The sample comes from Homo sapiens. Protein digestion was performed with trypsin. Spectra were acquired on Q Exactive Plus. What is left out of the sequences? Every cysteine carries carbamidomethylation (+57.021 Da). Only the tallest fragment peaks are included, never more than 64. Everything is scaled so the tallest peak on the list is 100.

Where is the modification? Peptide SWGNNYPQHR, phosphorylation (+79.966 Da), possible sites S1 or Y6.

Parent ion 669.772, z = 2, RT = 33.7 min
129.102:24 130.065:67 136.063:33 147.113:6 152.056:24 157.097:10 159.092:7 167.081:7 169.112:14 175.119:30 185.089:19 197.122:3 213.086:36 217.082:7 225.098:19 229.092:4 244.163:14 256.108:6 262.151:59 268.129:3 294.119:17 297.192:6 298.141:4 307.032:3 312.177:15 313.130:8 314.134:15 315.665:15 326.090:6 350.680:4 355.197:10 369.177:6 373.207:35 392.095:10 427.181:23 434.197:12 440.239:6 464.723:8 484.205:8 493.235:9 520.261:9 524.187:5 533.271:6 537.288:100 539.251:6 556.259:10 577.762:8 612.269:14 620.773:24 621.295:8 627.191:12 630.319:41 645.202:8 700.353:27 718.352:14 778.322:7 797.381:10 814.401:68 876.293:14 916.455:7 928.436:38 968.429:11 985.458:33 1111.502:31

Evidence: y6 at 814.401, y7 at 928.436 and y8 at 985.458. Fits S1. Does not fit Y6. The modification is assigned to S1: S[+79.9663]WGNNYPQHR.

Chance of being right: 0.99
Annotation:
- y1, 175.119
- y2, 312.177
- y3, 440.239
- y4, 537.288
- y5, 700.353
- y5++, 350.680
- y6, 814.401
- y7, 928.436
- y7++, 464.723
- y8, 985.458
- y8++, 493.235
- y4-NH3, 520.261
- y8-NH3, 968.429
- y9-NH3++, 577.762
- b2-H3PO4, 256.108
- b3-H3PO4, 313.130
- a2, 326.090
- imm W, 159.092